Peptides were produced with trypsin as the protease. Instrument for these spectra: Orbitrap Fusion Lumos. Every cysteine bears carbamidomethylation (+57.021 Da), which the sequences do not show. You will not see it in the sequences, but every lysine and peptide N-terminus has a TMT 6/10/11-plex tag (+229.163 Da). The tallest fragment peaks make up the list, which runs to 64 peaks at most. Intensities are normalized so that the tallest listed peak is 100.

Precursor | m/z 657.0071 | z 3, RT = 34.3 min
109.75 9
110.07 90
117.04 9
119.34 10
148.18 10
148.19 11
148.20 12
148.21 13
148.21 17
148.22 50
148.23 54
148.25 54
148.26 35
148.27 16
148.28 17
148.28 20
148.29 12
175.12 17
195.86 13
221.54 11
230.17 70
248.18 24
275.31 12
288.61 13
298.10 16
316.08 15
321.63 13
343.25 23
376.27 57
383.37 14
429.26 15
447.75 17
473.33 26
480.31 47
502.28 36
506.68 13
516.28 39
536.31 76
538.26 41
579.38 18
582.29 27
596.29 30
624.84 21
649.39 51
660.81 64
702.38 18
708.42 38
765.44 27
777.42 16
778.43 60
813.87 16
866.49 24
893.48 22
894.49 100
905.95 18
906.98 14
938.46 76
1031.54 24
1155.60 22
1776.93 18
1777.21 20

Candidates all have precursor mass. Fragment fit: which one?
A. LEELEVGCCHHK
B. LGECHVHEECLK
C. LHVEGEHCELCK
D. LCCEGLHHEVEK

Answer: C
Totals of matched b and y ions: 3 for A, 7 for B, 17 for C and 3 for D.

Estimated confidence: almost certain
Annotated peaks: 376.27 (y1) | 536.31 (y2) | 649.39 (y3) | 778.43 (y4) | 938.46 (y5) | 538.26 (y6 2+) | 343.25 (b1) | 480.31 (b2) | 579.38 (b3) | 708.42 (b4) | 765.44 (b5) | 894.49 (b6) | 447.75 (b6 2+) | 1031.54 (b7) | 516.28 (b7 2+) | 596.29 (b8 2+) | 660.81 (b9 2+) | 866.49 (a6) | 298.10 (internal-HC) | 110.07 (immonium H) | 230.17 (intact tag)